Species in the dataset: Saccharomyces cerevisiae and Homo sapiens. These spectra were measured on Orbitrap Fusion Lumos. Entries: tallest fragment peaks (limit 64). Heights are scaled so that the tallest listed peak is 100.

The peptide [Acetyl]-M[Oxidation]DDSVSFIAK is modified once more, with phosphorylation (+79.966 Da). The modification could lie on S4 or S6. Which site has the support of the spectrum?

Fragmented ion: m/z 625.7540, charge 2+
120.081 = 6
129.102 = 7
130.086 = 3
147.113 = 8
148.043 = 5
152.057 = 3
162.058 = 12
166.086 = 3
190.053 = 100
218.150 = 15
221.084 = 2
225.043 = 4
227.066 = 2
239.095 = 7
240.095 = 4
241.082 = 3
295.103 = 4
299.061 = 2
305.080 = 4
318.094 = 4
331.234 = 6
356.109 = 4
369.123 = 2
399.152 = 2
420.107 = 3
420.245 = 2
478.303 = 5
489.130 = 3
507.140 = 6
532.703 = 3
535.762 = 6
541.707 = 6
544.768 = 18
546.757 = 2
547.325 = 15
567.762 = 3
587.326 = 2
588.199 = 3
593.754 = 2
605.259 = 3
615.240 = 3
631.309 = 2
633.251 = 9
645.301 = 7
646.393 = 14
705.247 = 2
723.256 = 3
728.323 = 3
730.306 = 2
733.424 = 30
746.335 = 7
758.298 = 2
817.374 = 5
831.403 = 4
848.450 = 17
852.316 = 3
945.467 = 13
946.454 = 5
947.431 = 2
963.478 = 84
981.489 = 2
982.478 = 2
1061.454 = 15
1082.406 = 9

The modification sits at S6, so the peptide is [Acetyl]-M[Oxidation]DDSVS[Phospho]FIAK. Modification at S6 explains b4 at 507.140 and y5 at 645.301; modification at S4 does not.

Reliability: 0.99
Peak labels:
120.081 immonium F
129.102 y1-H2O
130.086 y1-NH3
147.113 y1
162.058 a1
190.053 b1
218.150 y2
241.082 b2-CH4SO
305.080 b2
318.094 DDS internal
331.234 y3
356.109 b3-CH4SO
420.107 b3
478.303 y4
489.130 b4-H2O
507.140 b4
547.325 y5-H3PO4
588.199 b5-H2O
593.754 prec-CH4SO++
645.301 y5
646.393 y6-H3PO4
733.424 y7-H3PO4
831.403 y7
848.450 y8-H3PO4
963.478 y9-H3PO4
1061.454 y9